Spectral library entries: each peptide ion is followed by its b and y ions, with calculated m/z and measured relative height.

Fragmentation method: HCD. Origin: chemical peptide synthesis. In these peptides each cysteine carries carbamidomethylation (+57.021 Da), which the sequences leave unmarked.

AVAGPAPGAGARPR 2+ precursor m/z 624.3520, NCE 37
* MZ:171.113 h:52 assignment:b2
* MZ:175.119 h:17 assignment:y1
* MZ:242.150 h:9 assignment:b3
* MZ:272.172 h:23 assignment:y2
* MZ:299.171 h:10 assignment:b4
* MZ:391.225 h:100 assignment:y8²⁺
* MZ:396.224 h:7 assignment:b5
* MZ:426.744 h:8 assignment:y9²⁺
* MZ:428.273 h:3 assignment:y3
* MZ:467.261 h:7 assignment:b6
* MZ:475.270 h:41 assignment:y10²⁺
* MZ:503.781 h:75 assignment:y11²⁺
* MZ:539.299 h:90 assignment:y12²⁺
* MZ:556.331 h:10 assignment:y5
* MZ:588.833 h:18 assignment:y13²⁺
* MZ:627.369 h:7 assignment:y6
* MZ:684.390 h:13 assignment:y7
* MZ:781.443 h:89 assignment:y8
* MZ:852.480 h:14 assignment:y9
* MZ:949.533 h:23 assignment:y10
* MZ:976.532 h:8 assignment:b12
* MZ:1006.554 h:18 assignment:y11
* MZ:1077.591 h:20 assignment:y12

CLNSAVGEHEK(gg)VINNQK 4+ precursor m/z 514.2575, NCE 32
* MZ:147.113 h:36 assignment:y1
* MZ:274.122 h:30 assignment:b2
* MZ:275.171 h:17 assignment:y2
* MZ:308.674 h:5 assignment:y5²⁺
* MZ:388.165 h:24 assignment:b3
* MZ:389.214 h:12 assignment:y3
* MZ:475.197 h:39 assignment:b4
* MZ:503.257 h:57 assignment:y4
* MZ:546.234 h:11 assignment:b5
* MZ:612.328 h:31 assignment:y9²⁺
* MZ:616.341 h:38 assignment:y5
* MZ:676.849 h:19 assignment:y10²⁺
* MZ:705.360 h:100 assignment:y11²⁺
* MZ:715.410 h:14 assignment:y6
* MZ:754.894 h:41 assignment:y12²⁺
* MZ:790.413 h:11 assignment:y13²⁺
* MZ:833.929 h:12 assignment:y14²⁺
* MZ:957.548 h:10 assignment:y7
* MZ:1086.590 h:9 assignment:y8

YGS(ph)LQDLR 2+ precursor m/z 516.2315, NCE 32
* MZ:175.119 h:18 assignment:y1
* MZ:221.092 h:18 assignment:b2
* MZ:266.148 h:4 assignment:y4²⁺
* MZ:288.203 h:100 assignment:y2
* MZ:388.090 h:6 assignment:b3
* MZ:403.230 h:27 assignment:y3
* MZ:531.289 h:62 assignment:y4
* MZ:644.373 h:22 assignment:y5
* MZ:811.371 h:7 assignment:y6
* MZ:868.392 h:9 assignment:y7

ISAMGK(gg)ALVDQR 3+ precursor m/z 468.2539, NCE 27
* MZ:175.119 h:9 assignment:y1
* MZ:201.123 h:43 assignment:b2
* MZ:259.140 h:4 assignment:y4²⁺
* MZ:272.160 h:9 assignment:b3
* MZ:303.178 h:100 assignment:y2
* MZ:315.682 h:3 assignment:y5²⁺
* MZ:351.684 h:2 assignment:b6²⁺
* MZ:387.202 h:1 assignment:b7²⁺
* MZ:403.201 h:2 assignment:b4
* MZ:418.204 h:75 assignment:y3
* MZ:460.222 h:1 assignment:b5
* MZ:472.270 h:15 assignment:y7²⁺
* MZ:500.780 h:47 assignment:y8²⁺
* MZ:517.273 h:100 assignment:y4
* MZ:550.792 h:1 assignment:b10²⁺
* MZ:566.301 h:53 assignment:y9²⁺
* MZ:601.819 h:41 assignment:y10²⁺
* MZ:630.357 h:71 assignment:y5
* MZ:645.335 h:82 assignment:y11²⁺
* MZ:701.394 h:98 assignment:y6
* MZ:773.397 h:24 assignment:b7
* MZ:886.482 h:7 assignment:b8
* MZ:943.532 h:7 assignment:y7
* MZ:1000.553 h:29 assignment:y8
* MZ:1131.594 h:4 assignment:y9

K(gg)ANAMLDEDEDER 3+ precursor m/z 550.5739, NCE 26
* MZ:175.119 h:5 assignment:y1
* MZ:304.162 h:17 assignment:y2
* MZ:314.182 h:4 assignment:b2
* MZ:315.655 h:4 assignment:b5²⁺
* MZ:332.133 h:3 assignment:y5²⁺
* MZ:372.197 h:5 assignment:b6²⁺
* MZ:396.654 h:3 assignment:y6²⁺
* MZ:419.188 h:15 assignment:y3
* MZ:428.225 h:4 assignment:b3
* MZ:429.711 h:7 assignment:b7²⁺
* MZ:454.167 h:9 assignment:y7²⁺
* MZ:494.232 h:1 assignment:b8²⁺
* MZ:499.262 h:39 assignment:b4
* MZ:510.709 h:8 assignment:y8²⁺
* MZ:548.231 h:22 assignment:y4
* MZ:576.230 h:2 assignment:y9²⁺
* MZ:616.267 h:1 assignment:b10²⁺
* MZ:630.303 h:100 assignment:b5
* MZ:663.258 h:57 assignment:y5
* MZ:743.387 h:27 assignment:b6
* MZ:792.301 h:38 assignment:y6
* MZ:858.414 h:18 assignment:b7
* MZ:907.328 h:75 assignment:y7
* MZ:987.456 h:2 assignment:b8
* MZ:1020.412 h:20 assignment:y8
* MZ:1102.483 h:2 assignment:b9